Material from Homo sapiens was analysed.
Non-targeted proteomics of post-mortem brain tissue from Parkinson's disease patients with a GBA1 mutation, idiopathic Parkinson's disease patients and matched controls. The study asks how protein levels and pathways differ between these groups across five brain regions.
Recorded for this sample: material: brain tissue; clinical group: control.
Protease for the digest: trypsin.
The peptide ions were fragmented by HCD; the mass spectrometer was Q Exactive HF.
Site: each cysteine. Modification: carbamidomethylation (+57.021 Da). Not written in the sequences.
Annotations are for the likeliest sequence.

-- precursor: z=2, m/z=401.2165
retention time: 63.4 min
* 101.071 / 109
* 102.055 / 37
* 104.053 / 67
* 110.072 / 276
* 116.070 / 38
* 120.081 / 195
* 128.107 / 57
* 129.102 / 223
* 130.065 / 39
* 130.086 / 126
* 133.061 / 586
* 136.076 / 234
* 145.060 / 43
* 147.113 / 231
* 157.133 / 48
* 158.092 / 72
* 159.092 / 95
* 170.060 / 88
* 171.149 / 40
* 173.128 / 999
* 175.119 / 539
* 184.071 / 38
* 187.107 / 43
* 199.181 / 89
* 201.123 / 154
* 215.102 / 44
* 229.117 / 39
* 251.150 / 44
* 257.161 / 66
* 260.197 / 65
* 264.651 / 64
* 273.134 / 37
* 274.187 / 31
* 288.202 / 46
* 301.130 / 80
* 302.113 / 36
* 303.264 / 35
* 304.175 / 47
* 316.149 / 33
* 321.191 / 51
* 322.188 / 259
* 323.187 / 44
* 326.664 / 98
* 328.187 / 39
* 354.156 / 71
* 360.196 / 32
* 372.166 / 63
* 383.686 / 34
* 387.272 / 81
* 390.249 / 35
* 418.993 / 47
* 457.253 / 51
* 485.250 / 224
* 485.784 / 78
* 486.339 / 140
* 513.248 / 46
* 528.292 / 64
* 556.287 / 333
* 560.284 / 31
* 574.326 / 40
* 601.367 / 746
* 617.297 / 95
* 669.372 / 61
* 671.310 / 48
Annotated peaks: y(1) +N (133.061), b(3) +AIH (322.188), b(4) +Y (485.250), b(5) +A (556.287), b(6) +L (669.372), y(2)-NH3 (229.117), b(3)-H2O (304.175), a(2) (157.133), a(4) (457.253), a(5) (528.292), internal HYA (372.166), H immonium (110.072), Y immonium (136.076)
Interpretation: AIHYALN 95%
Elemental formula: C37H56N10O10 | Monoisotopic mass: 800.4181 Da | Precursor error: +0.4 ppm | Backbone bonds with an ion: 4 of 6 | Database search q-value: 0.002 | Protein match: CD9 antigen (CD9, P21926) | Observed mass: 800.418 Da | Peptide ends: one end was not made by the enzyme | Residues whose order the peaks leave open: A1-H3